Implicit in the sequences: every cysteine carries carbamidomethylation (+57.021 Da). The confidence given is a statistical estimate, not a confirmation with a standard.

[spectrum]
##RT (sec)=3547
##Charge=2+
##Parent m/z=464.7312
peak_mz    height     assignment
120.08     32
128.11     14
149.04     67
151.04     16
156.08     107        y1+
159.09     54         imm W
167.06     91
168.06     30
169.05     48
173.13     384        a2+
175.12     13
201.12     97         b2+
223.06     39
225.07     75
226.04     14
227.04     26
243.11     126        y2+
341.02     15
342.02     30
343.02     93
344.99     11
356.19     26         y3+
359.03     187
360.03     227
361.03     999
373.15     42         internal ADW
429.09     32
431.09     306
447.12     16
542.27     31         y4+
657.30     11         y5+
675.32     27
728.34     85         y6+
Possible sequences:
  SLADWLSH [99%]
Molecular formula: C42H61N11O13
Calculated mass: 927.4450 Da
Precursor error: +3.0 ppm
Share of listed intensity explained: 29%
Bond coverage: 6 of 7
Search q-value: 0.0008
Species: Brucella abortus
Order taken from the database: S1-L2

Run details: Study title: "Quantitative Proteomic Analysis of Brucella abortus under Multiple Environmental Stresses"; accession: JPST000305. Taxonomy: Brucella abortus. Sample conditions: strain: 104-M; material: cells. The digestion used trypsin. Acquisition was done on Q Exactive.